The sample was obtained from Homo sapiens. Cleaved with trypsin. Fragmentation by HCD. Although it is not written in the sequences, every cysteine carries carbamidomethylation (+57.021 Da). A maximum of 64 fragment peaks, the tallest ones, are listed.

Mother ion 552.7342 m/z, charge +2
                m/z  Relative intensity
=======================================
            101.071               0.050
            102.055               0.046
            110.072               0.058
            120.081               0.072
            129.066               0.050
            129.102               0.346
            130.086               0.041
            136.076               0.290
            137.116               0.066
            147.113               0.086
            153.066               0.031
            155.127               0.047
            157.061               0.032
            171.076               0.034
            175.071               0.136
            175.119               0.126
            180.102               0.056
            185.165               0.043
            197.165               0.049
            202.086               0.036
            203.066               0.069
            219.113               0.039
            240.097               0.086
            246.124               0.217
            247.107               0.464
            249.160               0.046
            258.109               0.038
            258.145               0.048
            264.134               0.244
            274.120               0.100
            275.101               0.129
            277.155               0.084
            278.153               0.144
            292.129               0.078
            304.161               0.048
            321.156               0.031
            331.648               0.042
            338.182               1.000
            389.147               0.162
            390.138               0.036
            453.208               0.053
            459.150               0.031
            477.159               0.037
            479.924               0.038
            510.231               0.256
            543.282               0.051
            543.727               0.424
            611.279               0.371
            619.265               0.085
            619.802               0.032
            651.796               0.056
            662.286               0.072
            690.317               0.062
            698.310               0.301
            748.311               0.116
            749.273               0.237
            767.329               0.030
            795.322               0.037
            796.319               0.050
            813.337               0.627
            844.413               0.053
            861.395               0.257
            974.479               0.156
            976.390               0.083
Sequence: QYN[+0.9840]STGDYR
How sure: 99%
Modifications: deamidation on N3
Molecular formula: C46H65N13O19
Protein match: Tetraspanin-6 (TSPAN6, O43657)
Observed mass: 1103.454 Da
Stretches of unproven order: Q1-Y2
Annotated peaks: 338.18 (y2), 813.34 (y7), 247.11 (y4-NH3++), 543.73 (precursor-H2O++), 611.28 (y5), 698.31 (y6), 136.08 (imm. Y), 510.23 (y4), 264.13 (a2), 749.27 (b7-H2O), 389.15 (b3-H2O), 175.07 (N[+0.9840]S-CO internal), 275.10 (b2-NH3), 175.12 (y1), 274.12 (b2-H2O), 292.13 (b2), 203.07 (N[+0.9840]S internal), 453.21 (y3), 101.07 (a1), 477.16 (b4-NH3), 795.32 (y7-H2O), 321.16 (y2-NH3)